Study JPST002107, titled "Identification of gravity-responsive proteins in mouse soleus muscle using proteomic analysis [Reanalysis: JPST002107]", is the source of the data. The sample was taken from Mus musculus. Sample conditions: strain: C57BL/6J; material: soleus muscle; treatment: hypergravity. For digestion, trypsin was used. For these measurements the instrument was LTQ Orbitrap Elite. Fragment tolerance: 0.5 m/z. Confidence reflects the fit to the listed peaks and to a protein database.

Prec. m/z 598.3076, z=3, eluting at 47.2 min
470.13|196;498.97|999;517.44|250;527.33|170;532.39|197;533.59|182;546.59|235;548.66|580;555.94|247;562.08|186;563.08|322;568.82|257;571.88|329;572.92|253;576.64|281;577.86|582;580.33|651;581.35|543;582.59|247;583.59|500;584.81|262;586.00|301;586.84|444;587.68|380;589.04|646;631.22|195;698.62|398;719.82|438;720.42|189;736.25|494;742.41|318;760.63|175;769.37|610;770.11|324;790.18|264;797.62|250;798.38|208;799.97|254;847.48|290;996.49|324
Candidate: VGVVDEVVPEDQVH[+57.0215]SK
How sure: very low, 25%
Not ruled out: VGVVDEVVPED[+57.0215]QVHSK (very low, 5%); another sequence or form (moderate, 70%)
Peaks accounted for, taking the likeliest candidate:
470.13|196 [b5];498.97|999 [y8^2];517.44|250 [?];527.33|170 [y4];532.39|197 [?];533.59|182 [?];546.59|235 [y14^3];548.66|580 [y9^2];555.94|247 [?];562.08|186 [?];563.08|322 [?];568.82|257 [?];571.88|329 [?];572.92|253 [?];576.64|281 [?];577.86|582 [?];580.33|651 [?];581.35|543 [?];582.59|247 [?];583.59|500 [?];584.81|262 [?];586.00|301 [?];586.84|444 [?];587.68|380 [?];589.04|646 [?];631.22|195 [?];698.62|398 [?];719.82|438 [y12^2];720.42|189 [?];736.25|494 [?];742.41|318 [?];760.63|175 [?];769.37|610 [y13^2];770.11|324 [?];790.18|264 [?];797.62|250 [b8];798.38|208 [?];799.97|254 [?];847.48|290 [y15^2];996.49|324 [y8]